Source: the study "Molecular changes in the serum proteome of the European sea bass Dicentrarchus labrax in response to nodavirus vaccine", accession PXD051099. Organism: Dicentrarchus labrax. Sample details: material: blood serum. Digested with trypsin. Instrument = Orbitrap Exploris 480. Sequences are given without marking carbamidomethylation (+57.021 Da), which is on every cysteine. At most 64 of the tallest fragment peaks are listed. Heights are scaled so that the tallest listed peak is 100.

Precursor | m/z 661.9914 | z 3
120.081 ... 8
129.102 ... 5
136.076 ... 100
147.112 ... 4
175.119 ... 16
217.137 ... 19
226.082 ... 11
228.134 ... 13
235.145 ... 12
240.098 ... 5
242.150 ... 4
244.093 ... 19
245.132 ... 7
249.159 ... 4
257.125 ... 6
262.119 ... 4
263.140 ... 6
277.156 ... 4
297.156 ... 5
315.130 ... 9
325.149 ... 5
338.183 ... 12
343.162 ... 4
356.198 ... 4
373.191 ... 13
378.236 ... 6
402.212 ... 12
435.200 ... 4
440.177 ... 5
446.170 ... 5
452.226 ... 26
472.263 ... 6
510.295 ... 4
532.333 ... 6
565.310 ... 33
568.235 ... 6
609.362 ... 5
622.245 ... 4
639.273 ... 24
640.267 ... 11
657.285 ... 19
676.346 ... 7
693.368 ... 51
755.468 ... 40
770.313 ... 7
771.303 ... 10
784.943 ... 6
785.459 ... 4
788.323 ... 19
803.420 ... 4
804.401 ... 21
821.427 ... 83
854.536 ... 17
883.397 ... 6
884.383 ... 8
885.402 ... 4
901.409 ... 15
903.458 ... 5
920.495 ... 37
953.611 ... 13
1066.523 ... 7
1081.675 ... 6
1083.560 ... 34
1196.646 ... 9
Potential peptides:
1) ENVDQAMIYVQQINYR	0.99
Calculated monoisotopic mass: 1982.9520 Da
Mass error: +0.2 ppm
Bonds covered: 12 of 15
Precursor neutral mass: 1982.952 Da
Fragment matches:
  136.076 immonium Y
  821.427 y6
  693.368 y5
  920.495 y7
  1083.560 y8
  565.310 y4
  452.226 y3
  639.273 b6-H2O
  804.401 y6-NH3
  657.285 b6
  244.093 b2
  217.137 internal MI-CO
  788.323 b7
  175.119 y1
  901.409 b8
  228.134 internal VQ
  235.145 internal YV-CO
  338.183 y2
  226.082 b2-H2O
  771.303 b7-NH3
  315.130 internal DQA
  1196.646 y9
  884.383 b8-NH3
  770.313 b7-H2O
  245.132 internal MI
  676.346 y5-NH3
  1066.523 y8-NH3
  257.125 internal QQ
  568.235 b5-H2O
  883.397 b8-H2O
  263.140 internal YV
  325.149 b3-H2O
  446.170 internal DQAM
  440.177 b4-H2O
  343.162 b3
  242.150 internal QI
  249.159 internal IY-CO
  435.200 y3-NH3
  277.156 internal IY